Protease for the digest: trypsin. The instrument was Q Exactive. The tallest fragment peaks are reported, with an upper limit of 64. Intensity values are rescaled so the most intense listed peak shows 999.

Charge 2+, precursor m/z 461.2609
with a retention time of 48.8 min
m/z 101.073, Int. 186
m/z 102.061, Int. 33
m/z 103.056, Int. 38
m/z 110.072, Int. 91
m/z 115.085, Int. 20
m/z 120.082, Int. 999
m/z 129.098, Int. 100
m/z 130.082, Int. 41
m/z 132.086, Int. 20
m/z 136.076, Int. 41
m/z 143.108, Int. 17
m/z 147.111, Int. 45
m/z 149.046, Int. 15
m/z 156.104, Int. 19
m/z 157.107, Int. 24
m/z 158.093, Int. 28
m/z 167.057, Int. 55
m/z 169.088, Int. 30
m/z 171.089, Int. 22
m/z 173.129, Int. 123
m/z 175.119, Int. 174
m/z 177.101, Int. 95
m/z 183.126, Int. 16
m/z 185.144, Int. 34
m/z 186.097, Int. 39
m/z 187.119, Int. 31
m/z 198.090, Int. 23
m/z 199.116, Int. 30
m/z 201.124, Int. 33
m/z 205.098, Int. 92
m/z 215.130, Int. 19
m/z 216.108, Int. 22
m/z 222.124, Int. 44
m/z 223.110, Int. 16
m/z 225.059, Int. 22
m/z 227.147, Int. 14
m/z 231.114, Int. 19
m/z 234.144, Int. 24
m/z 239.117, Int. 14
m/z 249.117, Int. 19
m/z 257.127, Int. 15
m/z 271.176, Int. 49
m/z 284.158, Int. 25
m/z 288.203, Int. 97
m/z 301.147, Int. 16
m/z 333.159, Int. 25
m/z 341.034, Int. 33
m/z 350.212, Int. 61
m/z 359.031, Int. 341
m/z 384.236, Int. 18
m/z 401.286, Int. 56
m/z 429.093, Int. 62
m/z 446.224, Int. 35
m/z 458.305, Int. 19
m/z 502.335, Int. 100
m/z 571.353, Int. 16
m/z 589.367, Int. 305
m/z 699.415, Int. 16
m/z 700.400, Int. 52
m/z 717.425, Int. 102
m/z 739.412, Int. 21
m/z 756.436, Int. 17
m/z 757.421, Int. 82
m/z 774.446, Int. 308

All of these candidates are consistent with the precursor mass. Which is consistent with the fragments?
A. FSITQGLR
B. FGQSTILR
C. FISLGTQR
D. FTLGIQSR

Answer: B
How many b and y ions does each candidate match? 3 for A, 9 for B, 2 for C and 2 for D.

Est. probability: 99%
Marked peaks: {"Imm-F": 120.082, "y1-H2O+": 157.107, "y1-NH3+": 158.093, "y1+": 175.119, "a2+": 177.101, "b2+": 205.098, "y2-NH3+": 271.176, "y2+": 288.203, "b3+": 333.159, "y6-H2O++": 350.212, "y3+": 401.286, "y4+": 502.335, "y5-H2O+": 571.353, "y5+": 589.367, "y6-H2O+": 699.415, "y6-NH3+": 700.400, "y6+": 717.425, "y7-H2O+": 756.436, "y7-NH3+": 757.421, "y7+": 774.446}